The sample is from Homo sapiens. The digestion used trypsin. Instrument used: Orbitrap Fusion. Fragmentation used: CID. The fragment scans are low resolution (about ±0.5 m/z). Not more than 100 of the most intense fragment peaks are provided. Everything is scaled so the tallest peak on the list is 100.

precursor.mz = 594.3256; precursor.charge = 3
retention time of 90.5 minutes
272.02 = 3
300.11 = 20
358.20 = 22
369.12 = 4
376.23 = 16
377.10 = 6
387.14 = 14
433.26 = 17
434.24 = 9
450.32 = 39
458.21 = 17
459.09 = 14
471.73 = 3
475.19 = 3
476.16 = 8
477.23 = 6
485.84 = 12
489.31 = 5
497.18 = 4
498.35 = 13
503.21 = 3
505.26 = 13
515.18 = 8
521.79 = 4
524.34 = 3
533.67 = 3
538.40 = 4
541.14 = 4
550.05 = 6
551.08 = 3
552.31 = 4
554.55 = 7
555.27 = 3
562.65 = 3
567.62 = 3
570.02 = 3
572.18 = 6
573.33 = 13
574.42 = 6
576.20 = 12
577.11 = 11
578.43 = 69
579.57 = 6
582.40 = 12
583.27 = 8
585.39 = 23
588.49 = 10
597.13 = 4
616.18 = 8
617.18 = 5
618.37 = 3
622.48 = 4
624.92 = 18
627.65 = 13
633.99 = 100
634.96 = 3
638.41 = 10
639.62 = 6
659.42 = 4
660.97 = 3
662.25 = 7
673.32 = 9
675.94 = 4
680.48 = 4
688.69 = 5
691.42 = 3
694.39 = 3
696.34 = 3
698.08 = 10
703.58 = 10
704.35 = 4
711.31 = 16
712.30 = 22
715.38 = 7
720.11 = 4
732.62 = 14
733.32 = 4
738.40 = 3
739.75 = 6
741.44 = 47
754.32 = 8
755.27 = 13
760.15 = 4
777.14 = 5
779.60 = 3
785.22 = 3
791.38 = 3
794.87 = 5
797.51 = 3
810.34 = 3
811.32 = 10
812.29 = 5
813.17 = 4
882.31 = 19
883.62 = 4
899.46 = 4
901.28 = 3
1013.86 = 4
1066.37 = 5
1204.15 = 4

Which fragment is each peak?
300.11: b(3), 358.20: y(1)-H2O or y(4)²⁺, 369.12: b(4)-H2O, 376.23: y(1), 377.10: y(1)+i, 387.14: b(4), 450.32: y(6)²⁺, 485.84: y(7)²⁺, 497.18: b(5)-H2O, 505.26: y(2), 515.18: b(5), 573.33: b(12)-H2O²⁺, 582.40: b(12)²⁺, 585.39: y(9)²⁺, 588.49: precursor-H2O³⁺, 624.92: y(10)-H2O²⁺, 633.99: y(10)²⁺, 698.08: y(11)²⁺, 703.58: b(14)²⁺, 715.38: y(4), 741.44: y(12)²⁺, 811.32: b(8), 812.29: b(8)+i, 882.31: b(9), 899.46: y(6)

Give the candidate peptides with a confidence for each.
- (+42.01)-SAVSQPQAAPSPLEK(+229.16): 99%

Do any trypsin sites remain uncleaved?
The peptide contains none.

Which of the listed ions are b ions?
b3, b4, b5, b8, b9, b12 and b14.

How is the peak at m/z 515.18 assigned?
That's b(5) at m/z 515.18, in other words the first 5 residues (SAVSQ), charge 1+.

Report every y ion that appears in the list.
y1, y2, y4, y6, y7, y9, y10, y11 and y12.